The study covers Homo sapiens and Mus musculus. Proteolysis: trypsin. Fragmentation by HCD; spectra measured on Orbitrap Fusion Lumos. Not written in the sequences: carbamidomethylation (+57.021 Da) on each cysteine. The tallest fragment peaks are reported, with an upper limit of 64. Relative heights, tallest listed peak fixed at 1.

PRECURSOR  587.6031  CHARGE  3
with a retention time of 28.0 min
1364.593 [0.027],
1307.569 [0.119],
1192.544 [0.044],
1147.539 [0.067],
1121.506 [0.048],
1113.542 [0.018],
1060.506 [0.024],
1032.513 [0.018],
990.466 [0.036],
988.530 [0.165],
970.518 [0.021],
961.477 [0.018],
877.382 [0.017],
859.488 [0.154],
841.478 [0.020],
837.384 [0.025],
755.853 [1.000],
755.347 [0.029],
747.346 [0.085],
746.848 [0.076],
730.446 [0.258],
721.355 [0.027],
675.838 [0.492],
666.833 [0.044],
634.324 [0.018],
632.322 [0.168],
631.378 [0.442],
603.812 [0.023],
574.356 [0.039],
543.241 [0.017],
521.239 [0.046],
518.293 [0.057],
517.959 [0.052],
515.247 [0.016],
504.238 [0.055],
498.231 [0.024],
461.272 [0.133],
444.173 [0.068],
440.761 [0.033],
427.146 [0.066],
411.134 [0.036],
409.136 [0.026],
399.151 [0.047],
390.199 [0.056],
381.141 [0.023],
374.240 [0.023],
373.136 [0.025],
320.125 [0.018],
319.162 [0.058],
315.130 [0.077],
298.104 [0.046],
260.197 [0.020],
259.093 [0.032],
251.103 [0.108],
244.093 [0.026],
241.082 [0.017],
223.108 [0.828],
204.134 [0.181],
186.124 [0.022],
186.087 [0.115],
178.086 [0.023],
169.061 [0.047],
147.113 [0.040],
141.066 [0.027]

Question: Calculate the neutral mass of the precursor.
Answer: 1759.787 Da. Working: subtract the proton mass 1.00728 from the m/z, then multiply by 3.

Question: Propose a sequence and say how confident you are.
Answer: SYCSGTERVSLMADGK
Probability: 99%
Not ruled out: none

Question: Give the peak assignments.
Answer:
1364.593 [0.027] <?>,
1307.569 [0.119] <?>,
1192.544 [0.044] <?>,
1147.539 [0.067] <?>,
1121.506 [0.048] <?>,
1113.542 [0.018] <?>,
1060.506 [0.024] <?>,
1032.513 [0.018] <?>,
990.466 [0.036] <?>,
988.530 [0.165] <?>,
970.518 [0.021] <?>,
961.477 [0.018] <?>,
877.382 [0.017] <?>,
859.488 [0.154] <?>,
841.478 [0.020] <?>,
837.384 [0.025] <y15^2>,
755.853 [1.000] <y14^2>,
755.347 [0.029] <?>,
747.346 [0.085] <y14-NH3^2>,
746.848 [0.076] <y14-H2O^2>,
730.446 [0.258] <?>,
721.355 [0.027] <y7>,
675.838 [0.492] <y13^2>,
666.833 [0.044] <y13-H2O^2>,
634.324 [0.018] <y6>,
632.322 [0.168] <y12^2>,
631.378 [0.442] <?>,
603.812 [0.023] <y11^2>,
574.356 [0.039] <?>,
543.241 [0.017] <?>,
521.239 [0.046] <y5>,
518.293 [0.057] <?>,
517.959 [0.052] <?>,
515.247 [0.016] <?>,
504.238 [0.055] <y14^3>,
498.231 [0.024] <?>,
461.272 [0.133] <?>,
444.173 [0.068] <?>,
440.761 [0.033] <?>,
427.146 [0.066] <?>,
411.134 [0.036] <b3>,
409.136 [0.026] <?>,
399.151 [0.047] <?>,
390.199 [0.056] <y4>,
381.141 [0.023] <?>,
374.240 [0.023] <?>,
373.136 [0.025] <?>,
320.125 [0.018] <?>,
319.162 [0.058] <y3>,
315.130 [0.077] <?>,
298.104 [0.046] <?>,
260.197 [0.020] <?>,
259.093 [0.032] <?>,
251.103 [0.108] <b2>,
244.093 [0.026] <ADG internal>,
241.082 [0.017] <?>,
223.108 [0.828] <a2>,
204.134 [0.181] <y2>,
186.124 [0.022] <y2-H2O>,
186.087 [0.115] <?>,
178.086 [0.023] <?>,
169.061 [0.047] <?>,
147.113 [0.040] <y1>,
141.066 [0.027] <?>
Likely also present: ANEEVGISNLK (2+, m/z 587.31): b2 186.087, y2 260.197, b3 315.130, y3 374.240, b4 444.173, y4 461.272, b5 543.241, y5 574.356, y6 631.378, y7 730.446, y8 859.488, y9 988.530